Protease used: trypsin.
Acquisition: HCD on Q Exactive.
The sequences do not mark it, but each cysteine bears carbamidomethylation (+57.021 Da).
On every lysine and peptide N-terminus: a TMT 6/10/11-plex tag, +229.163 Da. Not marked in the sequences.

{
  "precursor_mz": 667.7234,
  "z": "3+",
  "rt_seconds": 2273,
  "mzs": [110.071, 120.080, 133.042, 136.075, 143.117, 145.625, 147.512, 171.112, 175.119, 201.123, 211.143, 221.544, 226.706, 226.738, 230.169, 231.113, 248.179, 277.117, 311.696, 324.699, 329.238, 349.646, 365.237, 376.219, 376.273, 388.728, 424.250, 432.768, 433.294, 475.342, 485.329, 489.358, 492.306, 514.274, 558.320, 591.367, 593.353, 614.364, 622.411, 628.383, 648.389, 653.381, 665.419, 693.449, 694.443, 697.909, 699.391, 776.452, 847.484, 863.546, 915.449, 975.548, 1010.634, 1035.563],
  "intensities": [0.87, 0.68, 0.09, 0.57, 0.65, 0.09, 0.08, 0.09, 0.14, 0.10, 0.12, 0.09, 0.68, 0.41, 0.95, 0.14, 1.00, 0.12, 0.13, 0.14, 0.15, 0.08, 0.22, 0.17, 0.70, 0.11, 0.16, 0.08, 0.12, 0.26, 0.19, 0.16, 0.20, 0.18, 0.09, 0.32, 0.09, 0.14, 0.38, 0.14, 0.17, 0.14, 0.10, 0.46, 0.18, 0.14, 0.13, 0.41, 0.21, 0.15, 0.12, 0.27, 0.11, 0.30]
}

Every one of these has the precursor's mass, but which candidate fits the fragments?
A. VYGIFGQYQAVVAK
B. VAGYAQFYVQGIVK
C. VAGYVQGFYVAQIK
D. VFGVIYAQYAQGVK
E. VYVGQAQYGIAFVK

E fits best.

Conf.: 0.99
Peak assignments: cleaved tag (230.169) | y1 (376.273) | immonium F (120.080) | immonium Y (136.075) | y4 (693.449) | b5 (776.452) | y3 (622.411) | b3 (591.367) | b7 (975.548) | y2 (475.342) | b6 (847.484) | b2 (492.306) | y4 iso1 (694.443) | b4 (648.389) | y6 (863.546) | b1 (329.238) | y13(3+) (558.320)